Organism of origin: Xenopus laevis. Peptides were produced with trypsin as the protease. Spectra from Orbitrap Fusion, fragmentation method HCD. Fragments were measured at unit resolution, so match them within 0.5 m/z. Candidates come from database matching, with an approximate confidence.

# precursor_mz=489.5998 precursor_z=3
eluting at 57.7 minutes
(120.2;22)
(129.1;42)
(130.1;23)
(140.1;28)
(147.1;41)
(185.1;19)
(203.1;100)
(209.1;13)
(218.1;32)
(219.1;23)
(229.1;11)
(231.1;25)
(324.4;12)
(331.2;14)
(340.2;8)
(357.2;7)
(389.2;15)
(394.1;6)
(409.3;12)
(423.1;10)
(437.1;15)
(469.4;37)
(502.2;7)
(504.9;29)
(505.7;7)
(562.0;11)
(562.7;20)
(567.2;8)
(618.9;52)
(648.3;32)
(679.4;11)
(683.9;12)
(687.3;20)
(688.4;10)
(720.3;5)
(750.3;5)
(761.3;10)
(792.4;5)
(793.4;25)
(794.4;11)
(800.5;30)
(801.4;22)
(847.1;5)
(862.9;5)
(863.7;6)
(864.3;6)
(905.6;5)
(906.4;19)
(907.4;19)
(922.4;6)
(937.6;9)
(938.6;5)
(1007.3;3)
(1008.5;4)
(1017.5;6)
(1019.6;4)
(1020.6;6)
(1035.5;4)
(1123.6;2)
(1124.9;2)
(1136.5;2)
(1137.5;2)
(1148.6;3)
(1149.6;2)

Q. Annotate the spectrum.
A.
147.1  y1
218.1  y2
331.2  y3
687.3  y6
800.5  y7
937.6  y8
469.4  y8(2+)
1008.5  y9
504.9  y9(2+)
1123.6  y10
562.7  y10(2+)
618.9  y11(2+)
231.1  b2
1136.5  b10
129.1  y1-18
203.1  a2
502.2  a5
688.4  y6 M+1
938.6  y8 M+1

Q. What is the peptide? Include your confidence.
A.
#1 TELDAHLENLLAK [0.99]

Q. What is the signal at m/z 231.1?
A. The peak at m/z 231.1 is the ion b2, which here means the first 2 residues (TE), charge 1+.

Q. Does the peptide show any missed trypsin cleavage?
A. Missed cleavages: none.

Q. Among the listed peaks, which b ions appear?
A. b2 and b10.